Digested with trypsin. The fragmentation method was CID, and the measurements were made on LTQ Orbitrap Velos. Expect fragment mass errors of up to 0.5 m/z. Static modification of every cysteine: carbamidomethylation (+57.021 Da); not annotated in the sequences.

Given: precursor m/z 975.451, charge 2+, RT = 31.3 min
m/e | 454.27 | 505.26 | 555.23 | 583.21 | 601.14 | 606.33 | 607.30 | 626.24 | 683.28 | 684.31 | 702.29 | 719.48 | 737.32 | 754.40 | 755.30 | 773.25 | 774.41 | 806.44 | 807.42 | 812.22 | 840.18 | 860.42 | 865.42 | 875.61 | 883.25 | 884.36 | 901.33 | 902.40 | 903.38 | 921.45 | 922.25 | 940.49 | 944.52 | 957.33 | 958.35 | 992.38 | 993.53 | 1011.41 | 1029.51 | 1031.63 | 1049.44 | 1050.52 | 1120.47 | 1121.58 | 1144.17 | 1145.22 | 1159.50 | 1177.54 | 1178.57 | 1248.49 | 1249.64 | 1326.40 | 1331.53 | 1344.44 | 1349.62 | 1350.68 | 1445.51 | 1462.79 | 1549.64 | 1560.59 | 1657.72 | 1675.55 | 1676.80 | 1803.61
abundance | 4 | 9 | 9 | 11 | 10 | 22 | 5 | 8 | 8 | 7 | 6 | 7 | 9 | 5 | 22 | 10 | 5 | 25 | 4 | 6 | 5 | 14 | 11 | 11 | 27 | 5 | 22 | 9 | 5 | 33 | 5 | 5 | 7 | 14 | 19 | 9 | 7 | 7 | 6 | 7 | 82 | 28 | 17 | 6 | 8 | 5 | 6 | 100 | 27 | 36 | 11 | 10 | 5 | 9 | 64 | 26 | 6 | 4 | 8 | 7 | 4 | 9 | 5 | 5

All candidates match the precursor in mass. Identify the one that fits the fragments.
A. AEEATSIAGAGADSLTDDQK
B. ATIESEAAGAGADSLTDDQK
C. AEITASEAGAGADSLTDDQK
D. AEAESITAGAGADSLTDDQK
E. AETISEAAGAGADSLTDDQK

The answer is D, AEAESITAGAGADSLTDDQK.

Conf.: confident
Peaks accounted for:
m/z 505.26: y4
m/z 583.21: b6-H2O
m/z 601.14: b6
m/z 606.33: y5
m/z 607.30: y5 isotope
m/z 719.48: y6
m/z 755.30: b8-H2O
m/z 773.25: b8
m/z 774.41: b8 isotope
m/z 806.44: y7
m/z 807.42: y7 isotope
m/z 812.22: b9-H2O
m/z 840.18: y17^2
m/z 875.61: y18^2
m/z 883.25: b10-H2O
m/z 884.36: b10-H2O isotope
m/z 901.33: b10
m/z 902.40: b10 isotope
m/z 921.45: y8
m/z 940.49: b11-H2O
m/z 958.35: b11
m/z 992.38: y9
m/z 993.53: y9 isotope
m/z 1011.41: b12-H2O
m/z 1029.51: b12
m/z 1049.44: y10
m/z 1050.52: y10 isotope
m/z 1120.47: y11
m/z 1121.58: y11 isotope
m/z 1159.50: y12-H2O
m/z 1177.54: y12
m/z 1178.57: y12 isotope
m/z 1248.49: y13
m/z 1249.64: y13 isotope
m/z 1326.40: b15-H2O
m/z 1331.53: y14-H2O
m/z 1344.44: b15
m/z 1349.62: y14
m/z 1350.68: y14 isotope
m/z 1462.79: y15
m/z 1549.64: y16
m/z 1560.59: b17
m/z 1657.72: b18-H2O
m/z 1675.55: b18
m/z 1803.61: b19